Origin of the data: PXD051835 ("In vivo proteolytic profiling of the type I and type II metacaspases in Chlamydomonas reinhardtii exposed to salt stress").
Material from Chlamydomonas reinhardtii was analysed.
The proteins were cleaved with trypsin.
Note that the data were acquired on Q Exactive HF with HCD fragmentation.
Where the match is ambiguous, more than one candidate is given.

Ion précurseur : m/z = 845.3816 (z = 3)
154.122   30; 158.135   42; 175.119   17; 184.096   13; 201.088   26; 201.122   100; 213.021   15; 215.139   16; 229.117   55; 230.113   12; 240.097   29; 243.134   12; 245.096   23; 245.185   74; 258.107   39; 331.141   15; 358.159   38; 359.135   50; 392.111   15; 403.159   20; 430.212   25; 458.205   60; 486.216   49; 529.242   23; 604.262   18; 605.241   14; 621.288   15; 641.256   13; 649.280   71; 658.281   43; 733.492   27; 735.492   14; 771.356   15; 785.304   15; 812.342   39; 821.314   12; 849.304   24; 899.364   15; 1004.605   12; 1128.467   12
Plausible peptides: {"DIEQYYSTQIDEM[Oxidation]PM[Oxidation]NVAELI": "90%"}
PTMs: oxidation on M13 and oxidation on M15
Theoretical neutral mass: 2533.1240 Da
Precursor mass error: -0.4 ppm
Share of listed intensity explained: 55%
Bond coverage: 6 of 20
Taxon: Chlamydomonas reinhardtii
Order not shown by the fragments: D1-I2, S7-E19
Identified fragments:
- a2, 201.122
- y2, 245.185
- b5, 649.280
- internal PM[Oxidation]NV, 458.205
- b2, 229.117
- internal PM[Oxidation]N, 359.135
- b4, 486.216
- internal PM[Oxidation]NVAE, 658.281
- b6, 812.342
- b3, 358.159
- internal PM[Oxidation]NVA, 529.242
- a5, 621.288
- internal DEM[Oxidation], 392.111